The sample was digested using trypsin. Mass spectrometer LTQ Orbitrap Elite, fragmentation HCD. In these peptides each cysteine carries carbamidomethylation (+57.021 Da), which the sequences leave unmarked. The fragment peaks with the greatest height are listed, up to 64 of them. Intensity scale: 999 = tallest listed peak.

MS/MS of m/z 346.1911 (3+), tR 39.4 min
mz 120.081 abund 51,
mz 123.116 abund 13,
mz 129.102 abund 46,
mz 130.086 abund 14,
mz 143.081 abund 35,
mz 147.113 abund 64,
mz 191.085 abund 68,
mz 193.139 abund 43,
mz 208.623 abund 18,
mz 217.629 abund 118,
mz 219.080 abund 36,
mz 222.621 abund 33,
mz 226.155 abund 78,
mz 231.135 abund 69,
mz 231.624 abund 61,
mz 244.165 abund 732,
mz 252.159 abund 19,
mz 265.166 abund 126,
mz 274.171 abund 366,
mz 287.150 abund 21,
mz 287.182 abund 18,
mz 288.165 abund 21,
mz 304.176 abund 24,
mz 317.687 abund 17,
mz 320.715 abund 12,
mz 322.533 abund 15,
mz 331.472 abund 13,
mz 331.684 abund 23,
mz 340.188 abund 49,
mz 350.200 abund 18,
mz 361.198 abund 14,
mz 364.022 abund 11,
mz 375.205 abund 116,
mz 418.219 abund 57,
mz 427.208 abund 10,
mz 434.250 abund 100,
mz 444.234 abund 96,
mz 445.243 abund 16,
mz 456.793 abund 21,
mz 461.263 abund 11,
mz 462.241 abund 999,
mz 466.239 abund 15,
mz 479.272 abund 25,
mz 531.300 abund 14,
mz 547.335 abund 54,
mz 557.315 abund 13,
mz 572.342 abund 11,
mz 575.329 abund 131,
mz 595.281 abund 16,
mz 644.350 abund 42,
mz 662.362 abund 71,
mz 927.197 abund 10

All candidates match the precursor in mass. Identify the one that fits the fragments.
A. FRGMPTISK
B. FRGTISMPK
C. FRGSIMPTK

B fits best. Looking at matched b and y ions, we get 4 for A, 11 for B and 4 for C.

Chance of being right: 99%
Explained peaks: 147.113 -> y1, 244.165 -> y2, 375.205 -> y3, 304.176 -> b2, 361.198 -> b3, 462.241 -> b4, 231.624 -> b4^2+, 575.329 -> b5, 288.165 -> b5^2+, 662.362 -> b6, 331.684 -> b6^2+, 129.102 -> y1-H2O, 130.086 -> y1-NH3, 226.155 -> y2-H2O, 287.150 -> b2-NH3, 444.234 -> b4-H2O, 222.621 -> b4-H2O^2+, 557.315 -> b5-H2O, 644.350 -> b6-H2O, 434.250 -> a4, 547.335 -> a5, 340.188 -> p-H2O^3+, 191.085 -> SM-CO internal, 219.080 -> SM internal, 120.081 -> imm(F)